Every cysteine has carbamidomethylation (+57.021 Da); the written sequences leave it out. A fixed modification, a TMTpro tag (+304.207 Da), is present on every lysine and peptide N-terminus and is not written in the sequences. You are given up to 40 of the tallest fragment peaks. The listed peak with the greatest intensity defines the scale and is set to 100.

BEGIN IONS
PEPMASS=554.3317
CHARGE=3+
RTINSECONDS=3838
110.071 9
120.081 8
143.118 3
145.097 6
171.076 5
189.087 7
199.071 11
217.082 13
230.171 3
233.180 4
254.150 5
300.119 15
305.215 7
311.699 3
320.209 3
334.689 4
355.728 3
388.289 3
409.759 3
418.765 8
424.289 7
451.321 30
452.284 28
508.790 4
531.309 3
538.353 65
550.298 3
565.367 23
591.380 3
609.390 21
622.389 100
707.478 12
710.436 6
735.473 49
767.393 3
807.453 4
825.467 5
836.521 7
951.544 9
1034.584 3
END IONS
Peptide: FLGLTDTASK
Match probability: 99%
Chemical formula: C63[13C]14H127N13[15N]4O22
Monoisotopic mass: 1659.9693 Da
Precursor error: +2.4 ppm
Matched intensity: 82%
Bonds covered: 9 of 9
Species: Homo sapiens
Order not shown by the fragments: none
Matched peaks: 622.389 -> b3, 538.353 -> y2, 735.473 -> b4, 451.321 -> y1, 452.284 -> b1, 565.367 -> b2, 609.390 -> y3, 217.082 -> int(TD), 707.478 -> a4, 199.071 -> int(TD-H2O), 951.544 -> b6, 120.081 -> imm F, 836.521 -> b5, 424.289 -> a1, 189.087 -> int(TD-CO), 305.215 -> whole tag, 710.436 -> y4, 825.467 -> y5, 807.453 -> y5-H2O, 591.380 -> y3-H2O, 1034.584 -> b7-H2O

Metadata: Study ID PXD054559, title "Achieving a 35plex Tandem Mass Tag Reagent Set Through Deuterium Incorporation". organism=Homo sapiens. The sample: material: cells. The peptides come from proteins digested with trypsin. MS/MS fragmentation: HCD.